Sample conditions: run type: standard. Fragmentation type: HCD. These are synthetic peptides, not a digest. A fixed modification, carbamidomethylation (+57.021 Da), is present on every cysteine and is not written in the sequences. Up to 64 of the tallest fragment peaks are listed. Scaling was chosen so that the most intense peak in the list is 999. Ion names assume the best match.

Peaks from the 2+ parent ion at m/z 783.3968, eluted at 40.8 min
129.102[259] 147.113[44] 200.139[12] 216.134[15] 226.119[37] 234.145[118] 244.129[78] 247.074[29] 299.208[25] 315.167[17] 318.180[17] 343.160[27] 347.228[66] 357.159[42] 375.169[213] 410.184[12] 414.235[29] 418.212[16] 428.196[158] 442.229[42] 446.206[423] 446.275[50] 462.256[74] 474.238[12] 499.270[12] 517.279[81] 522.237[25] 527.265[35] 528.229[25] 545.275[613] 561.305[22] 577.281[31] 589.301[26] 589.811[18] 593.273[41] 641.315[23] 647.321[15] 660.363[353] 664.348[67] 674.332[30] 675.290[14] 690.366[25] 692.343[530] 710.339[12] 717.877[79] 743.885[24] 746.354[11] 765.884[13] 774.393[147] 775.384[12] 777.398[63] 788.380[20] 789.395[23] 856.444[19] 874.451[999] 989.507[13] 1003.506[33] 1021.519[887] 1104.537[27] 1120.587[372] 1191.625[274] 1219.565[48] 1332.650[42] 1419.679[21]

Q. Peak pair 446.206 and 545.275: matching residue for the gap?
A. The gap equals 99.069 and corresponds to valine (V), which has a residue mass of 99.068.

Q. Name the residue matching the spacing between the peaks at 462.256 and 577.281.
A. They sit 115.025 apart, and that matches aspartate (D) (residue mass 115.027).

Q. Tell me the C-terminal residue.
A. It is lysine (K).

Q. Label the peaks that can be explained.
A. y1 = 147.113 | y2 = 234.145 | y3 = 347.228 | y4 = 462.256 | y5 = 577.281 | y6 = 690.366 | y7 = 777.398 | y8 = 874.451 | y9 = 1021.519 | y10 = 1120.587 | y11 = 1191.625 | y12^2 = 660.363 | y13^2 = 717.877 | b2 = 247.074 | b3 = 375.169 | b4 = 446.206 | b5 = 545.275 | b6 = 692.343 | b7 = 789.395 | b9 = 989.507 | b10 = 1104.537 | b11 = 1219.565 | b12 = 1332.650 | b13 = 1419.679 | b13^2 = 710.339 | y1-18 = 129.102 | y2-18 = 216.134 | y8-18 = 856.444 | y9-18 = 1003.506 | b3-18 = 357.159 | b4-18 = 428.196 | b5-18 = 527.265 | b6-18 = 674.332 | a4 = 418.212 | a5 = 517.279 | a6 = 664.348 | precursor-18^2 = 774.393 | KA internal = 200.139 | DK internal = 244.129 | KAV internal = 299.208 | DKA internal = 315.167 | AVF internal = 318.180 | DKAV internal = 414.235 | KAVF internal = 446.275 | PSLDD internal = 528.229 | PSLDDI internal = 641.315

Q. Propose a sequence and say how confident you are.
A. MDKAVFPSLDDISK
Match probability: 0.99